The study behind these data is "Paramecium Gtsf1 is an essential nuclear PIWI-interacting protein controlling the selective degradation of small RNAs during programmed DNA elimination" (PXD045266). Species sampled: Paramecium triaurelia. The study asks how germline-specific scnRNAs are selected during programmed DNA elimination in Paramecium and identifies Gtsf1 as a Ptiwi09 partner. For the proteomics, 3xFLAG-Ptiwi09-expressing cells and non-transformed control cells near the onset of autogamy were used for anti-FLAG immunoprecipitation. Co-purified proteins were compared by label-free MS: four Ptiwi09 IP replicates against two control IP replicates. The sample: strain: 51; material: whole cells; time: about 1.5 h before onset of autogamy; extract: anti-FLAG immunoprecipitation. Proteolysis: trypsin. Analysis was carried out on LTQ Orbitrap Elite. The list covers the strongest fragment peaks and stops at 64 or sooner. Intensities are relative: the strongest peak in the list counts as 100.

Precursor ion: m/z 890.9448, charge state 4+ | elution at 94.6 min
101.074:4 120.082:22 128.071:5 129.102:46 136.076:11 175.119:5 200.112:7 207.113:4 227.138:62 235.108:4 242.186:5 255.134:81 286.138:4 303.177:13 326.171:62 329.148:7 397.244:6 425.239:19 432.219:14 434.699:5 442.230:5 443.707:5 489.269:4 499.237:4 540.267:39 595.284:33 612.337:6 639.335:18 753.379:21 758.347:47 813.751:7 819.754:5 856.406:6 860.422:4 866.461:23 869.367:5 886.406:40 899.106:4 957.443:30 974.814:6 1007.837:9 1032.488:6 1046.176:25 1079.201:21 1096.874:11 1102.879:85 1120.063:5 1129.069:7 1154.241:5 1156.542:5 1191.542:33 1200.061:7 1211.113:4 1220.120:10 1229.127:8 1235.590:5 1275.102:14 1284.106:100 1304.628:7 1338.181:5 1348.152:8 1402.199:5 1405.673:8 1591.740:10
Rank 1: [Delta:H(2)C(2)]-VEAVDVNLKPASTFTNEKGETISFAQYYEQR 0.90
Modified residues: an acetaldehyde adduct on the N-terminus; Precursor mass error: +0.8 ppm; Share of listed intensity explained: 90%; Precursor neutral mass: 3559.750 Da
Peak identities: 175.119 is y1; 303.177 is y2; 432.219 is y3; 595.284 is y4; 758.347 is y5; 886.406 is y6; 443.707 is y6^2; 957.443 is y7; 1191.542 is y9; 1304.628 is y10; 1405.673 is y11; 1591.740 is y13; 860.422 is y14^2; 1032.488 is y17^2; 1156.542 is y19^2; 1200.061 is y20^2; 1235.590 is y21^2; 1284.106 is y22^2; 856.406 is y22^3; 1348.152 is y23^2; 899.106 is y23^3; 974.814 is y25^3; 1007.837 is y26^3; 1046.176 is y27^3; 1079.201 is y28^3; 1102.879 is y29^3; 255.134 is b2; 326.171 is b3; 425.239 is b4; 540.267 is b5; 639.335 is b6; 753.379 is b7; 866.461 is b8; 1129.069 is b21^2; 1229.127 is b23^2; 819.754 is b23^3; 1338.181 is b25^2; 1402.199 is b26^2; 434.699 is y6-18^2; 1275.102 is y22-18^2; 489.269 is b9-17^2; 1120.063 is b21-18^2; 1220.120 is b23-18^2; 227.138 is a2; 397.244 is a4; 207.113 is internal SF-28; 235.108 is internal SF; 242.186 is internal LK; 286.138 is internal AVD; 329.148 is internal DVN; 442.230 is internal DVNL; 120.082 is Imm-F; 136.076 is Imm-Y